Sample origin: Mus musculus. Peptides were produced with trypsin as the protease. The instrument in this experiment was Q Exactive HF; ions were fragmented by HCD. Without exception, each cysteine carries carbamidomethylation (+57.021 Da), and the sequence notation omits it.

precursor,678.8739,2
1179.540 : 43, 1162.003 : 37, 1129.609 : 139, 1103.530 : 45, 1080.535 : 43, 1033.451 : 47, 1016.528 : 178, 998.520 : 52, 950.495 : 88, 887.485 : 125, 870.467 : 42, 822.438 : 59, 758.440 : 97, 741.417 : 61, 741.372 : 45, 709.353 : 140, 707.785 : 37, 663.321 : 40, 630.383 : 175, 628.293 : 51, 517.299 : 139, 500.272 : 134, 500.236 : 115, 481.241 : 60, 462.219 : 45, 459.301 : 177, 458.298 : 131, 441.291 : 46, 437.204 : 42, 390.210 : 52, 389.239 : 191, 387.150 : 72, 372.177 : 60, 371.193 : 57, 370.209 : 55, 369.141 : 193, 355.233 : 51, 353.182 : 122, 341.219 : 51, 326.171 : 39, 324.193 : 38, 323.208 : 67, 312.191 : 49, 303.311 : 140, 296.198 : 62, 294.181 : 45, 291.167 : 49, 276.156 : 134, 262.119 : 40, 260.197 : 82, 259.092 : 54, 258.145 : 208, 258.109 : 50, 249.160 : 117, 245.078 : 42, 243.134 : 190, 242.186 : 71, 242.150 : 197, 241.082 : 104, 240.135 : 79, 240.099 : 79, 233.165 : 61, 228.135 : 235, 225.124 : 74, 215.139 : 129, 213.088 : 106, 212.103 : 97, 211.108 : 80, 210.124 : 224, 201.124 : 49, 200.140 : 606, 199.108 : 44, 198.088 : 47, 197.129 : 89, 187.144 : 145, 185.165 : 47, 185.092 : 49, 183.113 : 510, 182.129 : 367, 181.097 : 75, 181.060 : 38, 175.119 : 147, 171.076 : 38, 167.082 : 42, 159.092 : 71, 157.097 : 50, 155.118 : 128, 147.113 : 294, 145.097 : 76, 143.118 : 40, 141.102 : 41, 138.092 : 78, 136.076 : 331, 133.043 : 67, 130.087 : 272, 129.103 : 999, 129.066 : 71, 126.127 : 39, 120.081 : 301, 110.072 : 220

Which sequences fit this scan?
{"QVIEEQLQLEK": "99%"}

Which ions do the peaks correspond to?
- y1-H2O, 129.103
- y1-NH3, 130.087
- y1, 147.113
- a2, 200.140
- b2-H2O, 210.124
- b2-NH3, 211.108
- b2, 228.135
- y2-H2O, 258.145
- y2, 276.156
- b3-H2O, 323.208
- b3-NH3, 324.193
- b3, 341.219
- int EQL-H2O, 353.182
- int LQL, 355.233
- int EEQ-H2O, 369.141
- int QLQ, 370.209
- int EQL, 371.193
- int IEE, 372.177
- int EEQ, 387.150
- y3, 389.239
- int IEEQ, 500.236
- y4-NH3, 500.272
- y4, 517.299
- y5, 630.383
- b6-H2O, 709.353
- y6-NH3, 741.417
- y6, 758.440
- b7-H2O, 822.438
- y7, 887.485
- b8-H2O, 950.495
- y8-H2O, 998.520
- y8, 1016.528
- y9, 1129.609

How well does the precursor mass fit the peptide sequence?
theoretical_mz=678.8721; error=+2.7 ppm.